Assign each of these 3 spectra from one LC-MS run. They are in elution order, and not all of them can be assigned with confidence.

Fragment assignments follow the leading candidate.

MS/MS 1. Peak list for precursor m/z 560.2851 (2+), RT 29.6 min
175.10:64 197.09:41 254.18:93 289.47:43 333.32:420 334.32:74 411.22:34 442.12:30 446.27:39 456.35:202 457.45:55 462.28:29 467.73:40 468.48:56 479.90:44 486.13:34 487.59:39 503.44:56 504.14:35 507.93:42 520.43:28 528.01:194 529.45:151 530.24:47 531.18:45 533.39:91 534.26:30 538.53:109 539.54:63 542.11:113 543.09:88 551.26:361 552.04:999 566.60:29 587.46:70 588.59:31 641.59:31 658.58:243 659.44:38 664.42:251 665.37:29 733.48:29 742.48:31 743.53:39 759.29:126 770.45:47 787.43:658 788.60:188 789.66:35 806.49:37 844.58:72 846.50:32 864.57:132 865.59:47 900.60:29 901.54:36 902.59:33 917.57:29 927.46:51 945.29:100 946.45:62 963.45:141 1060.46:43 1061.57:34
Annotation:
175.10	y(1)
333.32	y(3)
456.35	b(4)
457.45	b(4) M+1
462.28	y(4)
533.39	y(5)
534.26	y(5) M+1
551.26	parent-H2O 2+
587.46	b(5)
588.59	b(5) M+1
658.58	b(6)
659.44	b(6) M+1
664.42	y(6)
665.37	y(6) M+1
770.45	b(7)-NH3
787.43	b(7)
788.60	b(7) M+1
844.58	b(8)
846.50	y(8)-H2O
864.57	y(8)
865.59	y(8) M+1
917.57	a(9)
927.46	b(9)-H2O
963.45	y(9)
Potential peptides:
1. RVAEMAEGTR | 0.98
Matched intensity: 51%
Observed mass: 1118.556 Da

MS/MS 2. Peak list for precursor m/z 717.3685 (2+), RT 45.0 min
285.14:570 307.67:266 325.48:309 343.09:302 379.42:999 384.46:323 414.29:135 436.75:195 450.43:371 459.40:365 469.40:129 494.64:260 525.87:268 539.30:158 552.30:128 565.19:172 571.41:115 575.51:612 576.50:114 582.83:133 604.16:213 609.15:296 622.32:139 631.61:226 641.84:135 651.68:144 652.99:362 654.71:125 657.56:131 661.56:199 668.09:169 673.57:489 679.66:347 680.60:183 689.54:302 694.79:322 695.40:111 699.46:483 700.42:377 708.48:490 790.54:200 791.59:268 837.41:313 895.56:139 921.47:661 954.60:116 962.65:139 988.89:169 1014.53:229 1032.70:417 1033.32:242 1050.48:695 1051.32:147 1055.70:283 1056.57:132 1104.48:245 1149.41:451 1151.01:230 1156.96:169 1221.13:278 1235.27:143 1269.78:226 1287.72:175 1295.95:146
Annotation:
285.14	b(3)
379.42	y(3)
384.46	b(4)
525.87	y(9) 2+
575.51	y(10) 2+
622.32	y(5)
668.09	y(12) 2+
679.66	y(6)
680.60	y(6) M+1
708.48	parent-H2O 2+
790.54	y(7)-H2O
921.47	y(8)
1050.48	y(9)
1051.32	y(9) M+1
1055.70	b(10)
1056.57	b(10) M+1
1149.41	y(10)
1269.78	b(12)-H2O
1287.72	b(12)
Potential peptides:
1. VNAVELEGKDTMK | 0.95
Matched intensity: 41%
Observed mass: 1432.722 Da

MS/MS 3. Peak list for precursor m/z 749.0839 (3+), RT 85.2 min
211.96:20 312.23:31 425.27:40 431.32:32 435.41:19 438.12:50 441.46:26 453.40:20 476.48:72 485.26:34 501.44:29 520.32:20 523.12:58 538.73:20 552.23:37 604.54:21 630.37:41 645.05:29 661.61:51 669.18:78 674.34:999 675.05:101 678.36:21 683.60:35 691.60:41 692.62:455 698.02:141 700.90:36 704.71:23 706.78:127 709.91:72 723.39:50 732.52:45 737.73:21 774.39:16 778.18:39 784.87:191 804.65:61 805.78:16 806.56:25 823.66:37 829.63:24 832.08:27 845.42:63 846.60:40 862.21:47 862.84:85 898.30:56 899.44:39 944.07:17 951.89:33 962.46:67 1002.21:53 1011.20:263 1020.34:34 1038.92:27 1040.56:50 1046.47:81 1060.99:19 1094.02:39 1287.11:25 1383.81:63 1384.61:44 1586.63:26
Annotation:
476.48	y(8) 2+
674.34	y(18) 3+
678.36	b(7)
691.60	y(6)
692.62	y(12) 2+
698.02	y(19) 3+
732.52	b(8)-NH3
778.18	b(15) 2+
784.87	y(14) 2+
804.65	y(7)
805.78	y(7) M+1
862.84	b(9)
898.30	y(16) 2+
962.46	y(17) 2+
1046.47	y(19) 2+
1383.81	y(12)
Potential peptides:
1. GPAPQNLAIPTFSFLSDTKIK | 0.70
2. GPAPQNLAIPTFSFISDTKIK | 0.30
Leucine and isoleucine cannot be told apart here.
Observed mass: 2244.230 Da

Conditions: Bacteroid proteomes of near isogenic Rhizobium leguminosarum strains were compared between pea nodules (bv. viciae A34) and common bean nodules (bv. phaseoli 4292). Absolute protein abundance was measured with a Hi3 spike-in standard, using three biological replicates each run three times. Bacteroids purified from nodules, proteins acetone-precipitated, reduced, alkylated, digested with trypsin/Lys-C, spiked with Hi3 Phos B standard; nanoACQUITY UPLC 100 min gradient, LTQ-Orbitrap. The digesting enzyme was trypsin. MS/MS on LTQ Orbitrap, fragmentation by CID. MS2 resolution: low (0.5 m/z tolerance).